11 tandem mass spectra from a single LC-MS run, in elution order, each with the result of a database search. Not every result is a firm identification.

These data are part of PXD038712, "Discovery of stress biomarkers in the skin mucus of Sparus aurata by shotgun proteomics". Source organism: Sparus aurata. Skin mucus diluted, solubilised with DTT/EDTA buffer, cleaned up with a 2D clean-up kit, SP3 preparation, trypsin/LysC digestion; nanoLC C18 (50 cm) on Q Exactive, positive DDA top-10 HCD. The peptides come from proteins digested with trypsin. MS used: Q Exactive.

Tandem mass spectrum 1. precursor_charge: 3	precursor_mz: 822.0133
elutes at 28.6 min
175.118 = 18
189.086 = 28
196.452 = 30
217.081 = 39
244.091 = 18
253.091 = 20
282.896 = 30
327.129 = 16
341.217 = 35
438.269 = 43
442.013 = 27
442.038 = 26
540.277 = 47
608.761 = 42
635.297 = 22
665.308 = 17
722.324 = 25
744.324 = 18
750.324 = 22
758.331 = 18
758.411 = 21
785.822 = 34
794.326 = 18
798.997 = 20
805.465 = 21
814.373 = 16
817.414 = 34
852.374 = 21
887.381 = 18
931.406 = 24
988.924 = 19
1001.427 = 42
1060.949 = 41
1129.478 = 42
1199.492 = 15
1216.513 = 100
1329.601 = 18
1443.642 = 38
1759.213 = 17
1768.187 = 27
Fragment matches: none
Ranking: no confident match

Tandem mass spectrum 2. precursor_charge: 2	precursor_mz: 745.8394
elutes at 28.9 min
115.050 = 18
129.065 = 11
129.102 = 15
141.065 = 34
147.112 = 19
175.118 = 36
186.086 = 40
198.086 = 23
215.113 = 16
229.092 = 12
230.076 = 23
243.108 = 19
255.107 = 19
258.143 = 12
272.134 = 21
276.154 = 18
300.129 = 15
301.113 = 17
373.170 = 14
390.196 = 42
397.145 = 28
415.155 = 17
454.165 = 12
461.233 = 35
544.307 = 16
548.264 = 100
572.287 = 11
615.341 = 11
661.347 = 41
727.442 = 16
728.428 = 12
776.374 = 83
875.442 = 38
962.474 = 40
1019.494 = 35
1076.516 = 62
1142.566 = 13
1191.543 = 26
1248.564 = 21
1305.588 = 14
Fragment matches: none
Ranking: no peptide assigned

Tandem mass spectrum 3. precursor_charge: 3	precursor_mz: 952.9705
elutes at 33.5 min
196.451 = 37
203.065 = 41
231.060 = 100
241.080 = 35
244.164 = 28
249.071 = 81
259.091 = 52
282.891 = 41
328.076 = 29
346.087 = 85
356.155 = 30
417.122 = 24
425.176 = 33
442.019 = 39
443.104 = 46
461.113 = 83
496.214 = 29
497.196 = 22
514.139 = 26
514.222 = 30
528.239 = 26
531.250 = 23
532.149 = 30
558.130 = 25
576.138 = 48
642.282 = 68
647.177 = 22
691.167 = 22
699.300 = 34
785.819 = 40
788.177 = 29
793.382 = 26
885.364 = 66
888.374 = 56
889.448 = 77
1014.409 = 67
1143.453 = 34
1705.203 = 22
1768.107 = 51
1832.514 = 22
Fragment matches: none
Ranking: no peptide assigned

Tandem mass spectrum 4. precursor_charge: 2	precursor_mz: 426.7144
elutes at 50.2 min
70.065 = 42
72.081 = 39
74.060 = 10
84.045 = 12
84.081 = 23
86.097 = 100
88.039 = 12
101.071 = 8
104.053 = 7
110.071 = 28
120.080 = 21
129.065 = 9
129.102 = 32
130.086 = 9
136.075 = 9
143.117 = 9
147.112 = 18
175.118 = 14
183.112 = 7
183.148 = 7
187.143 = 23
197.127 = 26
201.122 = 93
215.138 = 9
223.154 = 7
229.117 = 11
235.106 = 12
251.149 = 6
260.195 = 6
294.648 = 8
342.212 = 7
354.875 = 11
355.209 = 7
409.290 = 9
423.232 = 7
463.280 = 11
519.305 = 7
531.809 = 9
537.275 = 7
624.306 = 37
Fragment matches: 175.118 is y1 +R; 423.232 is y3 +FT; 537.275 is y4 +N; 624.306 is y5 +S; 229.117 is b2 +DL; 88.039 is a1; 201.122 is a2; 74.060 is imm T; 86.097 is imm L/I; 120.080 is imm F
Ranking: {"DLSNFTR": 0.60}

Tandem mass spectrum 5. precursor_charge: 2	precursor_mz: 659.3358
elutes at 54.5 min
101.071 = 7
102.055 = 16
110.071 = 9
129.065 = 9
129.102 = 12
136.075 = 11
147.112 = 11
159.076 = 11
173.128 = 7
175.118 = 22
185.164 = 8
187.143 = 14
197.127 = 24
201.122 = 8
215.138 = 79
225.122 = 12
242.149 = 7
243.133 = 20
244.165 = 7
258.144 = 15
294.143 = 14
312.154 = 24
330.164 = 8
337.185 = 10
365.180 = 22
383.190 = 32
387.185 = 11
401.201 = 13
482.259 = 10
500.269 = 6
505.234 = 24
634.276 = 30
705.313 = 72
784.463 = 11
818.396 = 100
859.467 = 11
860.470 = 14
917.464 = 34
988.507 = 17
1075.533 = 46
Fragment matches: 175.118 is y1 +R; 818.396 is y6; 258.144 is b2 +KE; 500.269 is b4 +LE; 482.259 is b4-H2O; 101.071 is imm Q; 102.055 is imm E
Ranking: {"KELEEKEQER": 0.30}

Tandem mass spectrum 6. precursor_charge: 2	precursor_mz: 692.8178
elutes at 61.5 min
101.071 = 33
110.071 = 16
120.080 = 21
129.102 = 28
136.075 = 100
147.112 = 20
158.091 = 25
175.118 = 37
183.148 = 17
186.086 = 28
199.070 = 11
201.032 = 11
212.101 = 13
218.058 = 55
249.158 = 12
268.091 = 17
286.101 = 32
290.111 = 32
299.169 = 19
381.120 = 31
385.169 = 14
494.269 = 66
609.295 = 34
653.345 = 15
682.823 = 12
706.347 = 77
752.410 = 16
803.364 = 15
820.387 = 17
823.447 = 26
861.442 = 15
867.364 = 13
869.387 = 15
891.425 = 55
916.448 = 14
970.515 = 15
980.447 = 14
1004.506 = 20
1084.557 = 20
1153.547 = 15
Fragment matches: none
Ranking: not identified

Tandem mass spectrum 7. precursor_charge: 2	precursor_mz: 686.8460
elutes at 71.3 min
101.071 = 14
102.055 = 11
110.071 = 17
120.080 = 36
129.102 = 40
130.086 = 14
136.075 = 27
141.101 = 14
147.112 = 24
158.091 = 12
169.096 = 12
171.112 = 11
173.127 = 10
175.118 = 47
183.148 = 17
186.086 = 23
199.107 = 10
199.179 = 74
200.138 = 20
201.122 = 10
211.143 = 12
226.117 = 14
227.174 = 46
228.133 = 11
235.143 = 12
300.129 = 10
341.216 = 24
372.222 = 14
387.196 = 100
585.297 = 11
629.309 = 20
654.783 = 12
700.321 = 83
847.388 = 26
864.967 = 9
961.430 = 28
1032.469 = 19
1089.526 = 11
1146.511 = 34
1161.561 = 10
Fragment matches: none
Ranking: unassigned

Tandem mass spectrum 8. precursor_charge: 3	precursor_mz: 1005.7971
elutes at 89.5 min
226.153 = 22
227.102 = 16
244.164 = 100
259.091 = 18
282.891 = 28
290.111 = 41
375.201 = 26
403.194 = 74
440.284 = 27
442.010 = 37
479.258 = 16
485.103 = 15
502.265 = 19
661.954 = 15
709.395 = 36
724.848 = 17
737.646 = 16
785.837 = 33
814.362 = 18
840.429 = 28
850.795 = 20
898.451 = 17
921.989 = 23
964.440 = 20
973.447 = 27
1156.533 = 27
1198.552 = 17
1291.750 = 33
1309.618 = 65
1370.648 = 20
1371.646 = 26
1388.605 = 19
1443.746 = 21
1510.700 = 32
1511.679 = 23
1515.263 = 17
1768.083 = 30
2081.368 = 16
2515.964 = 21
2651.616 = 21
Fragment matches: none
Ranking: no reliable match

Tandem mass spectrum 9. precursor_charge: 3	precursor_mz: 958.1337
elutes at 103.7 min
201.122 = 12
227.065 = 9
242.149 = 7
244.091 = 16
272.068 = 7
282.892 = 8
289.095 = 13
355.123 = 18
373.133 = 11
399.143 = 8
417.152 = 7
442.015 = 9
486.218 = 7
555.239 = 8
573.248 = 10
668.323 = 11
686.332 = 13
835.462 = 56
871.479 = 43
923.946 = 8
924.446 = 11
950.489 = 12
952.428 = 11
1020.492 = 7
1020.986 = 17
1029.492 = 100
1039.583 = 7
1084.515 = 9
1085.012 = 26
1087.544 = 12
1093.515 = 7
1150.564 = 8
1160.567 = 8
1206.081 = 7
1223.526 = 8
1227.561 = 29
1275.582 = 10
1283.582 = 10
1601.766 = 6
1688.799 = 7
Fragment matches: none
Ranking: unidentified

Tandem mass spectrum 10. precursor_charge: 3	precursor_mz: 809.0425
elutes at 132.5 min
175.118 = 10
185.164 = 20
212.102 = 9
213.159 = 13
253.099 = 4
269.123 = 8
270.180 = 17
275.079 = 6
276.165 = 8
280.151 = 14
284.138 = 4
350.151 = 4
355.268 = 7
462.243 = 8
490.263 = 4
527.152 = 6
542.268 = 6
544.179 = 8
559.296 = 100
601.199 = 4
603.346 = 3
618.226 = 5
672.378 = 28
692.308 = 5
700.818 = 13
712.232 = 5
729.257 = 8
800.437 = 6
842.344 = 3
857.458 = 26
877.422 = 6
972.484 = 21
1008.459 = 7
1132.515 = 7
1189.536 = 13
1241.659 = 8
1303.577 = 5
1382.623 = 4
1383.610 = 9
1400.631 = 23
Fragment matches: none
Ranking: unidentified

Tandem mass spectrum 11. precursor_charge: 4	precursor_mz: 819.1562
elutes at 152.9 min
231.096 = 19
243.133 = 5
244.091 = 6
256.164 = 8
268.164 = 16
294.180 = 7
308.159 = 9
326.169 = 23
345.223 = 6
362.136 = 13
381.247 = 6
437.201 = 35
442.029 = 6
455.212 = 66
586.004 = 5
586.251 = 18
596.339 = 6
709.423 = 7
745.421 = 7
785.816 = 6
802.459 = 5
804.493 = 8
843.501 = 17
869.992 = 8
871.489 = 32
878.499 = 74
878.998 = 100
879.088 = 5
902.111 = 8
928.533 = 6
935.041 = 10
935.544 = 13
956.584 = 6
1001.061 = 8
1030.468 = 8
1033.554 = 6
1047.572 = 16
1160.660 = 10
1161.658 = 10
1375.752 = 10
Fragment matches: none
Ranking: unidentified